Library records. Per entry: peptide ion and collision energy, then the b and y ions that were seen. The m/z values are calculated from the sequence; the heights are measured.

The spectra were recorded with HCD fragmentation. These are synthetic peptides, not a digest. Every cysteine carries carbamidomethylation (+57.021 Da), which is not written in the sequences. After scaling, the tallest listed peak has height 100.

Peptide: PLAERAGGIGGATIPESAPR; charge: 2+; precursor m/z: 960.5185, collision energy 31
175.119 21 y1+
211.144 14 b2+
272.172 35 y2+
282.181 11 b3+
343.209 11 y3+
411.224 9 b4+
430.241 100 y4+
567.325 32 b5+
576.312 14 b13++
656.336 54 y6+
752.405 6 b8+
755.410 67 y16++
769.420 12 y7+
819.932 11 y17++
855.450 11 y18++
865.489 7 b9+
870.468 12 y8+
911.992 6 y19++
922.510 6 b10+
941.505 4 y9+
998.527 10 y10+
1055.548 34 y11+
1151.617 11 b13+
1168.632 8 y12+
1225.654 8 y13+
1264.701 42 b14+
1282.675 22 y14+
1353.712 33 y15+
1490.796 45 b16+
1648.865 17 b18+
1745.918 5 b19+

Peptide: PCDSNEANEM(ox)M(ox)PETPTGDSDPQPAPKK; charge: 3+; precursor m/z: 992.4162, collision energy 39
258.091 15 b2+
372.261 50 y3+
373.118 25 b3+
443.298 7 y4+
460.150 12 b4+
540.350 62 y5+
574.193 16 b5+
703.235 17 b6+
765.462 100 y7+
774.272 14 b7+
888.315 11 b8+
967.521 6 y9+
1017.358 15 b9+
1139.569 7 y11+
1337.670 24 y13+

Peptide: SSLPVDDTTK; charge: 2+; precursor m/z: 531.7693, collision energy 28
147.113 2 y1+
175.071 8 b2+
248.160 1 y2+
288.155 3 b3+
339.669 1 y6++
349.208 2 y3+
385.208 1 b4+
388.195 83 y7++
444.737 20 y8++
464.235 2 y4+
579.262 6 y5+
678.330 7 y6+
775.383 100 y7+
888.467 5 y8+
975.499 1 y9+

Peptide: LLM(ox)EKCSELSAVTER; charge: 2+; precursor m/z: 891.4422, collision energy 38
175.119 25 y1+
227.175 24 b2+
304.162 4 y2+
374.211 9 b3+
405.209 13 y3+
503.253 3 b4+
504.278 8 y4+
575.315 10 y5+
640.319 11 y11++
662.347 25 y6+
704.840 3 y12++
775.431 29 y7+
778.358 7 y13++
904.473 19 y8+
991.505 56 y9+
1151.536 100 y10+
1279.631 31 y11+
1408.674 21 y12+

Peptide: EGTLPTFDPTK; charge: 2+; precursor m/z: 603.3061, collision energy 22
147.113 1 y1+
187.071 1 b2+
248.160 1 y2+
288.119 15 b3+
345.213 7 y3+
401.203 9 b4+
403.208 27 y7++
459.750 4 y8++
460.240 5 y4+
498.256 1 b5+
510.274 1 y9++
538.785 1 y10++
599.304 1 b6+
607.309 3 y5+
708.356 4 y6+
746.372 1 b7+
805.409 100 y7+
861.399 2 b8+
918.493 5 y8+
1019.541 1 y9+
1059.499 1 b10+
1076.562 1 y10+

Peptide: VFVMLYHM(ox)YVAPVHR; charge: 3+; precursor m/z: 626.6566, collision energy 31
175.119 22 y1+
247.144 100 b2+
254.653 3 y4++
290.172 3 y5++
312.178 9 y2+
346.213 16 b3+
411.246 3 y3+
508.299 61 y4+
563.285 33 y9++
579.336 46 y5+
644.816 26 y10++
678.405 24 y6+
701.358 30 y11++
766.879 55 y12++
816.413 69 y13++
841.468 35 y7+
889.947 19 y14++
890.459 34 b7+
988.503 21 y8+
1125.562 14 y9+

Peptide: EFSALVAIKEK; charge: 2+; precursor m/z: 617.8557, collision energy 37
147.113 14 y1+
276.155 35 y2+
277.118 28 b2+
294.689 1 y5++
344.224 3 y6++
364.150 13 b3+
400.766 4 y7++
404.250 87 y3+
435.187 6 b4+
436.284 3 y8++
479.800 3 y9++
517.334 43 y4+
548.271 4 b5+
553.334 2 y10++
588.372 100 y5+
647.340 1 b6+
687.440 87 y6+
718.377 1 b7+
800.524 42 y7+
871.561 21 y8+
958.593 46 y9+
1088.599 1 b10+
1105.662 2 y10+

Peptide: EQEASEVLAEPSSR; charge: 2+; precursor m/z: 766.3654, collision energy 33
175.119 10 y1+
258.108 21 b2+
262.151 4 y2+
349.183 2 y3+
387.151 10 b3+
446.236 100 y4+
458.188 4 b4+
545.220 3 b5+
575.278 33 y5+
646.315 59 y6+
674.263 4 b6+
759.400 79 y7+
773.331 3 b7+
858.468 43 y8+
987.511 28 y9+
1074.543 54 y10+
1145.580 28 y11+
1274.622 30 y12+

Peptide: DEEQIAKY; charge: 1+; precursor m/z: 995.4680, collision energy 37
245.077 100 b2+
310.176 22 y2+
374.119 65 b3+
381.213 6 y3+
494.297 2 y4+
502.178 27 b4+
615.262 5 b5+